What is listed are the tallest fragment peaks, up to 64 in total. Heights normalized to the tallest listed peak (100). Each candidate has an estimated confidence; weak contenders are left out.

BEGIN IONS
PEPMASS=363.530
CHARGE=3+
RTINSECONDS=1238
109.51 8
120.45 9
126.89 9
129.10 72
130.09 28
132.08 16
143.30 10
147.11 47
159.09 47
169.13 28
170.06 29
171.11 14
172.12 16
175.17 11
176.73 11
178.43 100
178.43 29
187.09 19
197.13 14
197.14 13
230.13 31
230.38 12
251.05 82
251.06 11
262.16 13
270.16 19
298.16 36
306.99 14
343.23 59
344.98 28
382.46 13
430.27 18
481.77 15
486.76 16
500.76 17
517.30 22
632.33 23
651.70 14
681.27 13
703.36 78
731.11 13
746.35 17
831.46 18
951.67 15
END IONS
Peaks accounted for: {"129.10": "y1-H2O", "130.09": "y1-NH3", "147.11": "y1", "159.09": "immonium W", "172.12": "y3++", "230.13": "a2", "343.23": "y3", "430.27": "y4", "500.76": "y9-NH3++", "517.30": "y5", "632.33": "y6", "703.36": "y7", "746.35": "b7", "831.46": "y8"}
Top hit: AWKADSSPVK [0.99]
Chemical formula: C49H77N13O15
Share of listed intensity explained: 44%
Backbone bonds with an ion: 7 of 9
Neutral mass: 1087.568 Da

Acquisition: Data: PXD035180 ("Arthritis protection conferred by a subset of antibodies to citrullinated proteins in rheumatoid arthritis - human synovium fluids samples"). The material is from Homo sapiens. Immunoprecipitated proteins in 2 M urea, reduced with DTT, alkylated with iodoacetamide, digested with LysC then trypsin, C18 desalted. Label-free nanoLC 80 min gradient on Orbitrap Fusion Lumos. Sample details: material: synovial fluid, immunoprecipitated; clinical group: rheumatoid arthritis. enzyme=trypsin. Fragmentation: HCD; instrument: Orbitrap Fusion Lumos.